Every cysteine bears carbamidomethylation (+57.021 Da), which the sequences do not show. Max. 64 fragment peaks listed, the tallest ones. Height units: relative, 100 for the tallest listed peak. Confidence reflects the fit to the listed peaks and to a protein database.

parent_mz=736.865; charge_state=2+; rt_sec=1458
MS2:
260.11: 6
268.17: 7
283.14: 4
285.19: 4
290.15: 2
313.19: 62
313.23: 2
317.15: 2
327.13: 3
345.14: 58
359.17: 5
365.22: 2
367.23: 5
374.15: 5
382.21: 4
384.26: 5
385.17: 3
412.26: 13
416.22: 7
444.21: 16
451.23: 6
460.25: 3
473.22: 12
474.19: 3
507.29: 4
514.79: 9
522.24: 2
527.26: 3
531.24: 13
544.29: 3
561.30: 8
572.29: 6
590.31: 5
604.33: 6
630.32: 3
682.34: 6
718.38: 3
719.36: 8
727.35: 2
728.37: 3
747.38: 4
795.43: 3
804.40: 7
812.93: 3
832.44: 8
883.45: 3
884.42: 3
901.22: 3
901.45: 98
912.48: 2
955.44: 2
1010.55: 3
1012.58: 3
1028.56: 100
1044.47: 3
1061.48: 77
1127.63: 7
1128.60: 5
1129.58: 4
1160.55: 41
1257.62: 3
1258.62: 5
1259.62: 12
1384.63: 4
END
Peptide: VNVVCPGWTAVDR, probability 90%
Formula: C64H101N19O19S; Calculated mass: 1471.7242 Da; Protein: NAD dependent epimerase/dehydratase family protein (MXAN_4370, Q1D480); Protein positions: 182-194; Taxon: Myxococcus xanthus; Observed mass: 1471.715 Da; Residues the ladder does not order: V1-N2, A10-V11, D12-R13
Peak annotations: int VC 260.11 | a3 285.19 | y2 290.15 | b3 313.19 | int VVC 359.17 | a4 384.26 | b4 412.26 | y8++ 451.23 | y4 460.25 | int NVVC 473.22 | y9-H2O++ 522.24 | y9++ 531.24 | a5 544.29 | y5 561.30 | b5 572.29 | y6 747.38 | y7 804.40 | y8-H2O 883.45 | y8-NH3 884.42 | y8 901.45 | y9-NH3 1044.47 | y9 1061.48 | y10 1160.55 | y11 1259.62

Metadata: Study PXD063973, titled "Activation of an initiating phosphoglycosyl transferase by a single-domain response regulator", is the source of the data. Organism: Myxococcus xanthus DK 1622. Sample details: strain: DK1622 background; material: cells. Protease: trypsin. Instrument = Orbitrap Exploris 480; fragmentation = HCD.